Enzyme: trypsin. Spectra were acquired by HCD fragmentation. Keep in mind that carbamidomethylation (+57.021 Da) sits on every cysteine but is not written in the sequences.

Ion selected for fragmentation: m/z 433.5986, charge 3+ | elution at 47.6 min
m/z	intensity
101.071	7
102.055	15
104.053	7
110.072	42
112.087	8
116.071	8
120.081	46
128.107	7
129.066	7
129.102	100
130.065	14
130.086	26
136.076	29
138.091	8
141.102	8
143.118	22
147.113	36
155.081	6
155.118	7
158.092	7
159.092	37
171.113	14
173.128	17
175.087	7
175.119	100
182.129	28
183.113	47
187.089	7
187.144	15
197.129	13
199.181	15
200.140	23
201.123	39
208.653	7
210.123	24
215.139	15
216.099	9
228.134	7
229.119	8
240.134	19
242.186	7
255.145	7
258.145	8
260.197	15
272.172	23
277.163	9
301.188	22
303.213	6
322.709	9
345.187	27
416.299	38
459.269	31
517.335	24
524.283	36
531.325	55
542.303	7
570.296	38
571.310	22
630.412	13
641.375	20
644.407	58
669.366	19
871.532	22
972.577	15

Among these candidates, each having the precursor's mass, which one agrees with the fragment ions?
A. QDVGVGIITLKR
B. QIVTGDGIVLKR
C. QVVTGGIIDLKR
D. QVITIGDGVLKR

Candidate C. Matched fragment ions of the b and y series: 5 for A, 4 for B, 11 for C and 5 for D.

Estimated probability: 99%
Annotation: 101.071 a1, 112.087 immonium R-NH3, 158.092 y1-NH3, 175.119 y1, 200.140 a2, 208.653 y3 2+, 210.123 b2-H2O, 216.099 internal-TGG, 228.134 b2, 240.134 internal-VTG-H2O, 258.145 internal-VTG, 303.213 y2, 322.709 y5 2+, 416.299 y3, 524.283 b6-H2O, 531.325 y4, 542.303 b6, 644.407 y5, 871.532 y8, 972.577 y9